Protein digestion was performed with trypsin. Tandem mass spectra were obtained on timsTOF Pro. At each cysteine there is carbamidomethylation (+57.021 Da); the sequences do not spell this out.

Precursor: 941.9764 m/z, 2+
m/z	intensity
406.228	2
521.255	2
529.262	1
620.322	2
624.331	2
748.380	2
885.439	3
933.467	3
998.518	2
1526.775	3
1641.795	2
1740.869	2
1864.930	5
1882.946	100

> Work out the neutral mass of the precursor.
The m/z less the proton mass (1.00728), all multiplied by 2, is 1881.938 Da.

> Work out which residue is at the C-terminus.
Lysine (K)

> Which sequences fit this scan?
AAVDATLENLHQVDTTGK
Probability: 0.99
Runners-up: none in contention

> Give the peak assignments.
* 406.228 = y4
* 521.255 = y5
* 529.262 = b6
* 620.322 = y6
* 624.331 = b7-H2O
* 748.380 = y7
* 933.467 = prec-NH3(2+)
* 998.518 = b10
* 1526.775 = y14
* 1641.795 = y15
* 1740.869 = y16
* 1882.946 = prec

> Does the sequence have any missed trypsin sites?
No missed cleavages.

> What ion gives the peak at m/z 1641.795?
That's y15 at m/z 1641.795, in other words the last 15 residues (DATLENLHQVDTTGK), charge 1+.